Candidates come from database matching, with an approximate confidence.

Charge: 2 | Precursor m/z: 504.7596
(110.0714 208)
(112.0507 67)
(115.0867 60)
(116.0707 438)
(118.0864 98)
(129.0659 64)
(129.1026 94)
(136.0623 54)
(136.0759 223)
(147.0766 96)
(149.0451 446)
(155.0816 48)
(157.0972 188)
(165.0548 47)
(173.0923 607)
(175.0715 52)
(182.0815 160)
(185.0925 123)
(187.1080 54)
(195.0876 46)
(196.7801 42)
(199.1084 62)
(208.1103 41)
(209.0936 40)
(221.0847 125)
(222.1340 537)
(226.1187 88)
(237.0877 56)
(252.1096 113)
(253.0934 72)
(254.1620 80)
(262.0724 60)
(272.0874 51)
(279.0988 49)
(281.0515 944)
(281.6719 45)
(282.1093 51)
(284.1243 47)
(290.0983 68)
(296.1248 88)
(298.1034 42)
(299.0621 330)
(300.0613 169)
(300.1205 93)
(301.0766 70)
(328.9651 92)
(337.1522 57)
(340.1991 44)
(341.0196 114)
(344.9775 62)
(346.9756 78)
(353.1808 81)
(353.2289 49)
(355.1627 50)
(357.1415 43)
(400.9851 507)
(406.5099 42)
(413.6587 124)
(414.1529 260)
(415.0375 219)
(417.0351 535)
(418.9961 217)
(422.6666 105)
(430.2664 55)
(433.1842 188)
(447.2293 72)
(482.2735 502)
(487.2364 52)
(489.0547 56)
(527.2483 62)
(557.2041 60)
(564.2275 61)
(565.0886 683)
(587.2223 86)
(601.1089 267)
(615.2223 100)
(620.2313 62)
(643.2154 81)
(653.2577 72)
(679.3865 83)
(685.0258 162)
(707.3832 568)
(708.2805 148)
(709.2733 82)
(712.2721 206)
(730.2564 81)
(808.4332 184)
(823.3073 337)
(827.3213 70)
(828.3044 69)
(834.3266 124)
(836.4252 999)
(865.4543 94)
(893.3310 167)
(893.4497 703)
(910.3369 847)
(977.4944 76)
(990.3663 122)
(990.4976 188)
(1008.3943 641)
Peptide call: RPVEPQEGP (secure)
Formula: C43H69N13O15
Matched intensity: 26%
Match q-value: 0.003
Protein's organism: Homo sapiens
Measured neutral mass: 1007.505 Da
Residues whose order the peaks leave open: R1-P2, P5-Q6
Peak assignments: y(1) = 116.0707 | y(2) = 173.0923 | y(5) = 527.2483 | b(2) = 254.1620 | b(3) = 353.2289 | b(4) = 482.2735 | b(6) = 707.3832 | b(7) = 836.4252 | b(8) = 893.4497 | b(8)^2 = 447.2293 | y(2)-H2O = 155.0816 | y(3)-H2O = 284.1243 | a(6) = 679.3865 | a(7) = 808.4332 | a(8) = 865.4543 | EPQ-H2O internal = 337.1522 | EPQ internal = 355.1627
Further peaks fit a co-eluting peptide: SSDVGHDEY, charge 2, m/z 504.70; its peaks: b(2) = 175.0715 | y(1) = 182.0815 | b(3) = 290.0983 | y(5) = 620.2313 | b(8) = 827.3213 | y(7) = 834.3266

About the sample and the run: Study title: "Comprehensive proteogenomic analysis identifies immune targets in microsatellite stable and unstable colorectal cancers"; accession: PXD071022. Organism(s): Homo sapiens. Recorded for this sample: material: primary tumor tissue (large intestine); clinical group: mucinous adenocarcinoma; extract: HLA class I peptides (W6/32 immunoprecipitation). No protease step here; the peptides were measured undigested. Instrument of acquisition: Orbitrap Ascend.